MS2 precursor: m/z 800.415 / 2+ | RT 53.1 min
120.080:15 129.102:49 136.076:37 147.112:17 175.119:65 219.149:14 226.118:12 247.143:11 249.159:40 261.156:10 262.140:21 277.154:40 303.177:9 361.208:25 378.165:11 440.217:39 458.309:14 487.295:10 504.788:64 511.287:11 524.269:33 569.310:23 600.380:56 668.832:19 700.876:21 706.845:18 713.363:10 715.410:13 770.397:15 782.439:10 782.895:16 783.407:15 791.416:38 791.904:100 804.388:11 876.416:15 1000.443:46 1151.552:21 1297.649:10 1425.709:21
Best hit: FVSEEHRDLALQR
Match confidence: 99%
PTMs: none
Elemental formula: C69H110N22O22
Monoisotopic mass: 1598.8165 Da
Bonds covered: 8 of 12
Order not fixed by the main ion series: F1-V2, S3-E4, H6-R7, A10-L11
Assignments: 120.080: immonium F, 175.119: y1, 219.149: a2, 247.143: b2, 303.177: y2, 487.295: y4, 504.788: y8^2, 569.310: y9^2, 600.380: y5, 668.832: y11-NH3^2, 713.363: b12^2, 715.410: y6, 791.416: precursor-H2O^2, 791.904: precursor-NH3^2, 1000.443: b8, 1297.649: b11, 1425.709: b12

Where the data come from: Species in the dataset: Homo sapiens and Mus musculus. Digestion was done with trypsin. Instrument used: Q Exactive.